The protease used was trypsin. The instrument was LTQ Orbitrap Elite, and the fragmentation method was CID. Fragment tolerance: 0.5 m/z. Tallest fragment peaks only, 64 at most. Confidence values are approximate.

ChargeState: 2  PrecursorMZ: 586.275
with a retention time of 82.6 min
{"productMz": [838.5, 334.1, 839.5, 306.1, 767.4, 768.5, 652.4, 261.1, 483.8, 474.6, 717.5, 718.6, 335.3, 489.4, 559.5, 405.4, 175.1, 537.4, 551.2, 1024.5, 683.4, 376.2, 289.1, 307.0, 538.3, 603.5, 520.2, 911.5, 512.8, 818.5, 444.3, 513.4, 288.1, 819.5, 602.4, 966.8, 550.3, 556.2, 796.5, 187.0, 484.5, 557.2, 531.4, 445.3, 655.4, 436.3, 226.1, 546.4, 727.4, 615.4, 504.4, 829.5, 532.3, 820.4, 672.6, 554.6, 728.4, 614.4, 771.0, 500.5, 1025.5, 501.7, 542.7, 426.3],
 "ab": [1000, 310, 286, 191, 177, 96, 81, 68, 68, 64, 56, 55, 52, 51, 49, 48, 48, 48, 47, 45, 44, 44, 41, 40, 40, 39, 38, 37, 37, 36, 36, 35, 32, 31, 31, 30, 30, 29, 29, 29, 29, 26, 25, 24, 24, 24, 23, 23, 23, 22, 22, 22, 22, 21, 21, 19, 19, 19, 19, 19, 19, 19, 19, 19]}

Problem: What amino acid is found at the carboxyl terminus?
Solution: Lysine, i.e. K.

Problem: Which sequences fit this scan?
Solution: FWADYIDNK (high, 99%)

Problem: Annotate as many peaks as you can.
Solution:
306.1,a2
334.1,b2
376.2,y3
405.4,b3
489.4,y4
512.8,y8(2+)
520.2,b4
652.4,y5
683.4,b5
767.4,y6
768.5,y6 iso1
796.5,b6
838.5,y7
839.5,y7 iso1
911.5,b7
1024.5,y8
1025.5,b8

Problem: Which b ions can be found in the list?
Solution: b2, b3, b4, b5, b6, b7 and b8.

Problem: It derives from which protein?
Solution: Glutathione S-transferase (LOC123150619, A0A3B6R7P4, Triticum aestivum), residues 78 to 86; number of other genes with the same peptide: 2.

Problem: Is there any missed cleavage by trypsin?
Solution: None present.